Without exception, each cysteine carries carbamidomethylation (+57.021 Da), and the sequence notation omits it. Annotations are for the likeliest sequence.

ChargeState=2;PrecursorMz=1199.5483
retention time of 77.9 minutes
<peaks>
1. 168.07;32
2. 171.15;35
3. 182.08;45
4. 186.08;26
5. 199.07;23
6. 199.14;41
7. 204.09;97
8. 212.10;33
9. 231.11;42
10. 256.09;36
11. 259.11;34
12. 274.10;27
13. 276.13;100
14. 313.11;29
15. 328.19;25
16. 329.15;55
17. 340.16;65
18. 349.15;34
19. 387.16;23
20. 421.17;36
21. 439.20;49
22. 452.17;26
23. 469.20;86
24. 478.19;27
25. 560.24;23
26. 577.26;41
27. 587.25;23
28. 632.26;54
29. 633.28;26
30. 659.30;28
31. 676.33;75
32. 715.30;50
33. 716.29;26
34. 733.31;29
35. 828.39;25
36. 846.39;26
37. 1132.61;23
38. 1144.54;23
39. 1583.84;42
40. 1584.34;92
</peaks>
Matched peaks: 469.20: internal PNQE, 676.33: b_6, 340.16: internal PNQ, 329.15: y_2, 632.26: internal PNQEY, 715.30: y_5-H2O, 439.20: y_3-H2O, 182.08: y_1, 199.14: b_2, 421.17: internal QEY, 256.09: internal GSE-H2O, 171.15: a_2, 349.15: internal SNF, 733.31: y_5, 659.30: b_6-NH3, 274.10: internal GSE, 478.19: internal ESNF, 716.29: y_5-NH3, 328.19: b_3, 587.25: y_4-NH3
Sequence: VVESNFPNQEYTLGSEFQFY - good
Monoisotopic mass: 2397.0801 Da
Precursor error: +0.8 ppm
Bond coverage: 6 of 19
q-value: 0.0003
Protein match: Carbonic anhydrase 6 (CA6, P23280)
Protein positions: 273-292

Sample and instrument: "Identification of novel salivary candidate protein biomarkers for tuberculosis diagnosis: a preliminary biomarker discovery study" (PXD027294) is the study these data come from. The sample was prepared from Homo sapiens. The digest was prepared with trypsin. Spectra from Q Exactive, fragmentation method HCD.